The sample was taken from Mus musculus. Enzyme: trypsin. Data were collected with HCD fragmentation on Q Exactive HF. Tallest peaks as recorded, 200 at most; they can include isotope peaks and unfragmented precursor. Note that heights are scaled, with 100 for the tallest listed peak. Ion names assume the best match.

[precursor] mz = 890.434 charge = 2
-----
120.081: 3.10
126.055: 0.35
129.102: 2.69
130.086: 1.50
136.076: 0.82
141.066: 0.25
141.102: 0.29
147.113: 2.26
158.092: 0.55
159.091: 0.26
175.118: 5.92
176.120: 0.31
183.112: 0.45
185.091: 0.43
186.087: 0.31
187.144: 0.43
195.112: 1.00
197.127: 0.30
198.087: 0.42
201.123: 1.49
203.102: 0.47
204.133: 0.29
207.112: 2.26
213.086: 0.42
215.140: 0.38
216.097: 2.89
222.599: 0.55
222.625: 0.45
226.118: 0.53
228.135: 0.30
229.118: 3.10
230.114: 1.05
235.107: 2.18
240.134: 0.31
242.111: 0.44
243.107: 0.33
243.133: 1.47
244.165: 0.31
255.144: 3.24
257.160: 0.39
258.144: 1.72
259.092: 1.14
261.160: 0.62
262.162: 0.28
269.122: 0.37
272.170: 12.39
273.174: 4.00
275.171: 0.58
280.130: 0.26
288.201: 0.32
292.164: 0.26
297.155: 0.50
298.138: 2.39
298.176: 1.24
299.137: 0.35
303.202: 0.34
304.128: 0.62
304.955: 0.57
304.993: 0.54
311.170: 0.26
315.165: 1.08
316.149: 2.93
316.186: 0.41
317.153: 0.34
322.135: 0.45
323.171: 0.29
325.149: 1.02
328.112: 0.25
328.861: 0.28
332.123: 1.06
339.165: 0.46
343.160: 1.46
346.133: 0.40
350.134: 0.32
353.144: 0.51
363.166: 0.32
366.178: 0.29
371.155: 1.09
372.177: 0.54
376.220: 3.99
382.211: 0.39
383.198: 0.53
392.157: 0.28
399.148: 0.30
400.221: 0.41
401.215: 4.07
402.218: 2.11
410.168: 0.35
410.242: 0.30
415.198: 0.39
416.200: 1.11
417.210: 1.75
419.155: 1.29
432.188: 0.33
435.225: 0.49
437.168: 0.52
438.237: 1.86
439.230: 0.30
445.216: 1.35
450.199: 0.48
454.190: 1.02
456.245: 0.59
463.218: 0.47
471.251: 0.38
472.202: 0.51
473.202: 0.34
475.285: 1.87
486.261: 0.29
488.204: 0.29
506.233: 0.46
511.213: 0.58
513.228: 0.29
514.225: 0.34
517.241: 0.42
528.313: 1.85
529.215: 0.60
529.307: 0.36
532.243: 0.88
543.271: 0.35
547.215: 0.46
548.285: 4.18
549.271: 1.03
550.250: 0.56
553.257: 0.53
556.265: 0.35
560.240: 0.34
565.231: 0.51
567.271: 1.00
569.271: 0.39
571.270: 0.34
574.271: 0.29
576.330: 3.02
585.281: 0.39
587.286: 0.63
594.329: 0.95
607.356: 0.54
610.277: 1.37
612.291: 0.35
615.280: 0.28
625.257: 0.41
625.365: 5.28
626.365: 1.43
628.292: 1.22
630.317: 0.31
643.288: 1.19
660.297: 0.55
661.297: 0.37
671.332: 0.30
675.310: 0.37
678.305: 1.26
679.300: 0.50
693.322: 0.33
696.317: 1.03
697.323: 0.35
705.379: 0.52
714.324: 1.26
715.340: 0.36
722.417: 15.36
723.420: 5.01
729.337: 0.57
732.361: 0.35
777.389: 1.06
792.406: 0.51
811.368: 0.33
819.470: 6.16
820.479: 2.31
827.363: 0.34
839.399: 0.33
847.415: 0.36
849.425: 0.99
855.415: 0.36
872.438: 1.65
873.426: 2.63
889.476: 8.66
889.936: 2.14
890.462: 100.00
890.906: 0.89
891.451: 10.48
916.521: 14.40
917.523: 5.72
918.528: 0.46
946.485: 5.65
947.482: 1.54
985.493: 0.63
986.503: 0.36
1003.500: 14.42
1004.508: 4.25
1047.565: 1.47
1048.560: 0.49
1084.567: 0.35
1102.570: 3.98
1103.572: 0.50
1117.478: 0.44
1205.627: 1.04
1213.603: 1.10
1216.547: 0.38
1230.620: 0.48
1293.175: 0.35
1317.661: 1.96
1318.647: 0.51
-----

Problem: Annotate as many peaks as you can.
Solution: 147.113 -> y1 +K | 275.171 -> y2 +Q | 376.220 -> y3 +T | 475.285 -> y4 +V | 576.330 -> y5 +T | 705.379 -> y6 +E | 792.406 -> y7 +S | 849.425 -> y8 +G | 946.485 -> y9 +P | 1003.500 -> y10 +G | 1102.570 -> y11 +V | 1230.620 -> y12 +Q | 1317.661 -> y13 +S | 229.118 -> b2 +LD | 316.149 -> b3 +S | 463.218 -> b4 +F | 550.250 -> b5 +S | 678.305 -> b6 +Q | 777.389 -> b7 +V | 129.102 -> y1-H2O | 130.086 -> y1-NH3 | 257.160 -> y2-H2O | 258.144 -> y2-NH3 | 985.493 -> y10-H2O | 1084.567 -> y11-H2O | 543.271 -> y11-NH3 2+ | 1213.603 -> y12-NH3 | 298.138 -> b3-H2O | 532.243 -> b5-H2O | 660.297 -> b6-H2O | 201.123 -> a2 | 435.225 -> a4 | 242.111 -> int(PGS) | 297.155 -> int(SQV-H2O) | 299.137 -> int(GPGS) | 311.170 -> int(VGPG) | 315.165 -> int(SQV) | 332.123 -> int(DSF-H2O) | 350.134 -> int(DSF) | 363.166 -> int(FSQ) | 371.155 -> int(PGSE) | 382.211 -> int(QVGP) | 437.168 -> int(DSFS) | 450.199 -> int(SFSQ) | 472.202 -> int(PGSET) | 571.270 -> int(PGSETV) | 120.081 -> immonium F | 317.153 -> b3 13C | 473.202 -> int(PGSET) 13C | 661.297 -> b6-H2O 13C | 947.482 -> y9 13C | 986.503 -> y10-H2O 13C | 1004.508 -> y10 13C | 1103.572 -> y11 13C

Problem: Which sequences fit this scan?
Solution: LDSFSQVGPGSETVTQK
Posterior probability: 99%

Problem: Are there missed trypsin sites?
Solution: Count: 0.

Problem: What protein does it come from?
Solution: Zinc finger protein 638 (Znf638, Q61464), residues 1805 to 1821 (shared; other genes: 1).

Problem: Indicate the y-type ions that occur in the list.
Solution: y1, y2, y3, y4, y5, y6, y7, y8, y9, y10, y11, y12 and y13.